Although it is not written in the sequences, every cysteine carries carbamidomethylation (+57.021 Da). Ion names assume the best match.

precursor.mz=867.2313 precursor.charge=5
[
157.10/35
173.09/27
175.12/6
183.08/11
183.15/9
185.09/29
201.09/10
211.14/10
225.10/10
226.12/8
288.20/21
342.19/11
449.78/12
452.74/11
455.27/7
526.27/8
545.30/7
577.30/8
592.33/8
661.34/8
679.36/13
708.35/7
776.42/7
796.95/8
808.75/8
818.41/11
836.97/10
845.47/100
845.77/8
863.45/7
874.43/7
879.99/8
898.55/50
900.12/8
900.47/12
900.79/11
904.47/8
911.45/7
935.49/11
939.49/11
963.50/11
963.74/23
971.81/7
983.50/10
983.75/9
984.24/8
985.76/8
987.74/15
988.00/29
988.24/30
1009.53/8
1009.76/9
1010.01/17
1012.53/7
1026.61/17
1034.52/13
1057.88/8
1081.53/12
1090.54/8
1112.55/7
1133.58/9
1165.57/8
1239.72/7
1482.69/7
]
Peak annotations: y1 175.12; y2 288.20; y4 545.30; y7 898.55; y7^2+ 449.78; y8 1026.61; y10 1239.72; y13^2+ 796.95; y14^2+ 845.47; y22^3+ 900.12; y24^3+ 971.81; y27^3+ 1090.54; b2 201.09; y14-NH3^2+ 836.97; y15-H3PO4^2+ 879.99; b2-H2O 183.08; b6-H2O 577.30; b21-H2O^2+ 1165.57; a2 173.09; int. PLM 342.19; int. PLMI 455.27; int. PSPLM 526.27; int. PLMIH 592.33; int. PLMIHS 679.36
Putative peptide: EAPSPLMIHSPQMSQFQSLTHQS(+79.97)PPQQNVQPKKQELR
Match confidence: 45%
Other candidates: EAPSPLMIHS(+79.97)PQMSQFQSLTHQSPPQQNVQPKKQELR (prob. 15%); EAPS(+79.97)PLMIHSPQMSQFQSLTHQSPPQQNVQPKKQELR (prob. 15%); something else (prob. 25%)
These differ only in where the modification sits.
Measured neutral mass: 4331.120 Da

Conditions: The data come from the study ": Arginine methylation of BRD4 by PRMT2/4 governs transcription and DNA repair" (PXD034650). The sample material stems from Homo sapiens. The sample: strain: HEK293T; material: Myc-BRD4 immunoprecipitate gel band; genotype: overexpression of Myc-BRD4. The protein sample was treated with trypsin for digestion. Peptides were fragmented with HCD and the spectra were recorded on Orbitrap Fusion Lumos.